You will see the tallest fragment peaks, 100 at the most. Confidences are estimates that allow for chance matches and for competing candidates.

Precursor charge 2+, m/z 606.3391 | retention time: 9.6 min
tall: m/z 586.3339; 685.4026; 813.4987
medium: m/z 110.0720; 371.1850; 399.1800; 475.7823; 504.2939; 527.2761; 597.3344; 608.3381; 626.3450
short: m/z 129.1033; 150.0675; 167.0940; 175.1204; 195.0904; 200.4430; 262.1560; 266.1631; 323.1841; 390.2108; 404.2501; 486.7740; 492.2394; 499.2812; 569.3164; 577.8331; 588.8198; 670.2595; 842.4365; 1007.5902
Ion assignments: 175.1204 is y1 +R, 262.1560 is y2 +S, 390.2108 is y3 +Q, 586.3339 is y5 +PV, 685.4026 is y6 +V, 813.4987 is y7 +K, 475.7823 is y8^2 +H, 1007.5902 is y9 +G, 504.2939 is y9^2, 577.8331 is y10^2 +F, 399.1800 is b4, 527.2761 is b5 +K, 626.3450 is b6 +V, 569.3164 is y10-17^2, 608.3381 is b6-18, 371.1850 is a4, 499.2812 is a5, 597.3344 is p-18^2, 167.0940 is int(GH-28), 195.0904 is int(GH), 266.1631 is int(HK), 323.1841 is int(GHK), 110.0720 is immonium H
Sequences that fit:
  GFGHKVPVQSR (confidence 99%)
PTMs: none | Chemical formula: C54H86N18O14 | Calculated mass: 1210.6571 Da | Mass error: +5.4 ppm | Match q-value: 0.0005 | Source protein: Thiosulfate reductase / polysulfide reductase chain A (SAMN02745219_00144, A0A1M6AHT1) | Protein positions: 648-658 | Observed mass: 1210.664 Da

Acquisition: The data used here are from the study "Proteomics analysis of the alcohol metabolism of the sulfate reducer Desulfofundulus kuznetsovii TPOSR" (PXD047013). The sample material stems from Desulfofundulus sp. TPOSR. Conditions of this sample: strain: TPOSR (DSM 110707); genome: GCF_011393055.1; material: cells; treatment: methanol (20 mM) as electron donor; time: mid-exponential phase. The enzyme used for digestion was trypsin. Peptides were fragmented with HCD and the spectra were recorded on Orbitrap Exploris 480.